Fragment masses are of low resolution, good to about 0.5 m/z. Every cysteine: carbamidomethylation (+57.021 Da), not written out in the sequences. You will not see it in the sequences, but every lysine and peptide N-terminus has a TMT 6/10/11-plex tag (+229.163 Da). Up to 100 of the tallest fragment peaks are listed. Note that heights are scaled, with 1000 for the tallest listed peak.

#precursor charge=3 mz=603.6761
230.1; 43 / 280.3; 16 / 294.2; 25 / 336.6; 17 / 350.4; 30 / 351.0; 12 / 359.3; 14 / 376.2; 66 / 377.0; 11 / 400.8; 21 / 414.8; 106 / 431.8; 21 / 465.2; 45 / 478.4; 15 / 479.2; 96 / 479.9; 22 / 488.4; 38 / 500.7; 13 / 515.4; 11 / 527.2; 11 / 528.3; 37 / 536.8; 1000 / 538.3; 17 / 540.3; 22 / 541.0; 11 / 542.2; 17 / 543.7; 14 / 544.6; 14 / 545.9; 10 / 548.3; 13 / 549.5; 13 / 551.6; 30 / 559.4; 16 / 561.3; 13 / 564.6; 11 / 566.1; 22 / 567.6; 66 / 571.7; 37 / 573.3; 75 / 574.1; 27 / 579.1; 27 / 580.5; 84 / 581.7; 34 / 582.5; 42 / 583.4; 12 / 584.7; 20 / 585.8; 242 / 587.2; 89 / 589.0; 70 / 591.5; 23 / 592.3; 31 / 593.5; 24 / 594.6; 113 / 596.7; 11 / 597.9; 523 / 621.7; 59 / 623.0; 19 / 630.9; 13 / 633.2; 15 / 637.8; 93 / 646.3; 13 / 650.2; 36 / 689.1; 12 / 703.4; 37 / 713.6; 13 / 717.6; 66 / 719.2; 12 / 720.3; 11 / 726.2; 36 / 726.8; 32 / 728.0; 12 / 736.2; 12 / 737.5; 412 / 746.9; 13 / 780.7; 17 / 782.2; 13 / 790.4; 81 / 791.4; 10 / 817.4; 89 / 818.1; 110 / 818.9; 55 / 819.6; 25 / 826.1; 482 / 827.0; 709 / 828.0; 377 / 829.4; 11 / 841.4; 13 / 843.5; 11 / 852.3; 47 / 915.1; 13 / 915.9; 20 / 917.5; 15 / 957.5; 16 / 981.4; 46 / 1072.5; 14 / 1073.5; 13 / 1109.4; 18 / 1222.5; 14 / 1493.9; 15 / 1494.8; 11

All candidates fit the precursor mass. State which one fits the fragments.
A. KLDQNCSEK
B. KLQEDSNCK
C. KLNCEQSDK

Which one? B, KLQEDSNCK. Matches (b and y ions) = 9 for A, 18 for B and 7 for C.

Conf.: 0.99
Identified fragments: b1++ (294.2), y1 (376.2), y1 isotope (377.0), b3++ (414.8), b4++ (479.2), b5++ (536.8), b6++ (580.5), b1 (587.2), p-H2O+++ (597.9), b7++ (637.8), y3 (650.2), b8++ (717.6), y4 (737.5), y5 (852.3), y6 (981.4)